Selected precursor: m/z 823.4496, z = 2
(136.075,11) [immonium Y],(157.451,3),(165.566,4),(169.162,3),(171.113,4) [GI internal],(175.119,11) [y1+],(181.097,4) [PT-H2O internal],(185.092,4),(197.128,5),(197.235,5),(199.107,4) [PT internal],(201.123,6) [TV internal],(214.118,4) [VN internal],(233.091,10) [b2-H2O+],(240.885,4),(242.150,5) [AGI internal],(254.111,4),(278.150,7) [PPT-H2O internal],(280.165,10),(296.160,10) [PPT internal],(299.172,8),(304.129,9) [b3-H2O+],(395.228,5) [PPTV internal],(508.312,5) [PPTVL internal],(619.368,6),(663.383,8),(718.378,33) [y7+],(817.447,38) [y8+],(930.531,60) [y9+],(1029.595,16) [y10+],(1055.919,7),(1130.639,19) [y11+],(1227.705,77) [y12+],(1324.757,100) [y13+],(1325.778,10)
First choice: YSAPPTVLVNSAGITR, probability 99%
Formula: C73H120N20O23; Monoisotopic mass: 1644.8835 Da; Error: +0.7 ppm; Share of listed intensity explained: 85%; Protein match: (3R)-3-hydroxyacyl-CoA dehydrogenase (g.15040, A0A1B6GC77); Stretches of unproven order: Y1-A3, N10-T15

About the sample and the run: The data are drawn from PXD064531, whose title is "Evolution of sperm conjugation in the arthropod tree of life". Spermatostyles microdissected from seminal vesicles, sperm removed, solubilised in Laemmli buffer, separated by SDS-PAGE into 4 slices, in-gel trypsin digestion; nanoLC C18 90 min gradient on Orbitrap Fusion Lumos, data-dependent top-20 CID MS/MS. Sample details: organism: Cuerna striata; material: spermatostyles (pooled from several males); extract: SDS-PAGE gel slice, in-gel tryptic digest; fraction: gel slice 3. Protein digestion was performed with trypsin. The spectra were recorded on Orbitrap Fusion Lumos.